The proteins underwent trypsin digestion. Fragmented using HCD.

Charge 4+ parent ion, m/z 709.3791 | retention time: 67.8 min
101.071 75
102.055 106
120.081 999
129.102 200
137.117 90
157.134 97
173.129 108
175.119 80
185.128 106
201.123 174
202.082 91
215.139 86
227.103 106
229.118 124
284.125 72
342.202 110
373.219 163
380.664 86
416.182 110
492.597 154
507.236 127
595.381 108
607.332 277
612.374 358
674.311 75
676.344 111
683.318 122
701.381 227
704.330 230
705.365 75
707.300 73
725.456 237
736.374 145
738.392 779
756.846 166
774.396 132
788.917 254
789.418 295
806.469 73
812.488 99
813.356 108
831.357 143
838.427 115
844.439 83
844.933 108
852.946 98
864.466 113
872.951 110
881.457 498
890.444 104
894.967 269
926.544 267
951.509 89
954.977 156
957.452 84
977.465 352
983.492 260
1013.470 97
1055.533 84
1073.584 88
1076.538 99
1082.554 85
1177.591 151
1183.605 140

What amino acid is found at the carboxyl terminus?
Arginine (R).

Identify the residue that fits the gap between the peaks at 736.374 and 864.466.
Gap 128.092: lysine (K), residue mass 128.095.

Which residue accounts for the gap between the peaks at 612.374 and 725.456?
Gap 113.082: leucine or isoleucine (L/I), residue mass 113.084.

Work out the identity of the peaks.
immonium Q = 101.071 | immonium E = 102.055 | immonium F = 120.081 | int. AL-CO = 157.134 | int. IS-CO = 173.129 | y1 = 175.119 | int. AL = 185.128 | int. IS = 201.123 | int. SN = 202.082 | int. EP = 227.103 | y3 = 373.219 | y12(3+) = 492.597 | y5 = 607.332 | b6 = 612.374 | b7 = 725.456 | y6 = 736.374 | y12(2+) = 738.392 | y13(2+) = 788.917 | y13(2+) M+1 = 789.418 | b8 = 812.488 | y14-NH3(2+) = 844.439 | y14(2+) = 852.946 | y7 = 864.466 | y15(2+) = 881.457 | y18(2+) = 1055.533

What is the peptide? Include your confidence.
KALEGIISNFGQTPC(cam)QLLKEPHPTR
Confidence: 99%
Other contenders: nothing close